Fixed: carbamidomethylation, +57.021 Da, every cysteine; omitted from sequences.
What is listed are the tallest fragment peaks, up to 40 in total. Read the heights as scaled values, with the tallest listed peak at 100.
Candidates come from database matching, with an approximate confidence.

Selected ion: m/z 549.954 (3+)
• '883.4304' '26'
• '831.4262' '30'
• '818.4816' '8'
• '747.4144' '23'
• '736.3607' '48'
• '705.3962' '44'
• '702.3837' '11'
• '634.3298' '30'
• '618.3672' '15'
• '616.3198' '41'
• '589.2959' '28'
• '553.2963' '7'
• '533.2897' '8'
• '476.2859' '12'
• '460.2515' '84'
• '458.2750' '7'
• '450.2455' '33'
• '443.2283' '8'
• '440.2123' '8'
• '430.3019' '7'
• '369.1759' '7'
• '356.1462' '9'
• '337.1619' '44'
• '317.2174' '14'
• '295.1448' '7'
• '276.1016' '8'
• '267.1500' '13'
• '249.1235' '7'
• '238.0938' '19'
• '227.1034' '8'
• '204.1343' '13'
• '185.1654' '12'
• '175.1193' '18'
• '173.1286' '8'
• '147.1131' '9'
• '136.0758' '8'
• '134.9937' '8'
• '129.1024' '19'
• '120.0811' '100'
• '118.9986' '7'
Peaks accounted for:
m/z 120.0811: imm(F)
m/z 175.1193: y1
m/z 227.1034: internal EP
m/z 238.0938: b2
m/z 267.1500: internal FF-28
m/z 295.1448: internal FF
m/z 337.1619: b3
m/z 443.2283: y4-17
m/z 450.2455: b4
m/z 460.2515: y4
m/z 589.2959: y5
m/z 634.3298: b6-18
m/z 736.3607: y6
m/z 747.4144: b7-18
m/z 883.4304: y7
Candidate sequences:
* [Carbamyl]-GHVITTIFFEPSTR (confidence 0.85)
* none of these (confidence 0.15)
Formula: C75H114N20O22
Backbone bonds with an ion: 8 of 13
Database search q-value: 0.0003
Observed mass: 1646.840 Da
Order not shown by the fragments: G1-H2, T5-I7, P11-T13

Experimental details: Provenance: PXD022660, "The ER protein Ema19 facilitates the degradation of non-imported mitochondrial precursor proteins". The study covers Chlamydomonas reinhardtii and Saccharomyces cerevisiae. Experimental condition: material: cell lysate; medium: full medium with 2% glucose; extract: GFP-Trap co-immunoprecipitation, on-bead tryptic digest. Protein digestion was performed with trypsin. MS instrument: Q Exactive HF. Fragments with a clear isotope pattern were recalculated as singly charged ions.